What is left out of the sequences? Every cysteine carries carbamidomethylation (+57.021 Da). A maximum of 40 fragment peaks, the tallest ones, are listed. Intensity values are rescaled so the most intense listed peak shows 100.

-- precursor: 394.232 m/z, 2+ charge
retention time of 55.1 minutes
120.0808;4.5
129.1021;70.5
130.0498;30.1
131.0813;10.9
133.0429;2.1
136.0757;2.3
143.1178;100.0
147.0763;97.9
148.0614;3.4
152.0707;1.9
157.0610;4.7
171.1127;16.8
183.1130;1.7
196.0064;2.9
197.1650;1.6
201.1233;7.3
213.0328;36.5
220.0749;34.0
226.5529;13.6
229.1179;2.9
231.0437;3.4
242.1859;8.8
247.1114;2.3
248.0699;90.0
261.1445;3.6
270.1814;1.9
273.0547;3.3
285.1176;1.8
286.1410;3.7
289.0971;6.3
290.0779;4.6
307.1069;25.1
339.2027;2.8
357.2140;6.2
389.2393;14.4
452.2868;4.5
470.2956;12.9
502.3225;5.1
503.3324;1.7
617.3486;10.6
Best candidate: GLDIKIE
Confidence: 95%
Lower-ranked matches: -
Modifications: none
Elemental formula: C35H62N8O12
Monoisotopic mass: 786.4487 Da
Matched intensity: 31%
Cleavages seen: 5 of 6
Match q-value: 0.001
Specificity: one end was not made by the enzyme
Order not shown by the fragments: G1-L2
Interpreted peaks: 143.1178 = a2 | 130.0498 = y1-H2O | 171.1127 = b2 | 389.2393 = y3 | 470.2956 = int. LDIK | 617.3486 = y5 | 357.2140 = int. DIK | 502.3225 = y4 | 286.1410 = b3 | 261.1445 = y2 | 148.0614 = y1

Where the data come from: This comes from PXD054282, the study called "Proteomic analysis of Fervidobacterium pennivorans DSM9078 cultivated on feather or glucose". In terms of species, the sample is from Fervidobacterium pennivorans DSM 9078. Conditions of this sample: strain: DSM 9078; genome: CP003260. The proteins were cleaved with trypsin. MS instrument: Orbitrap Exploris 480.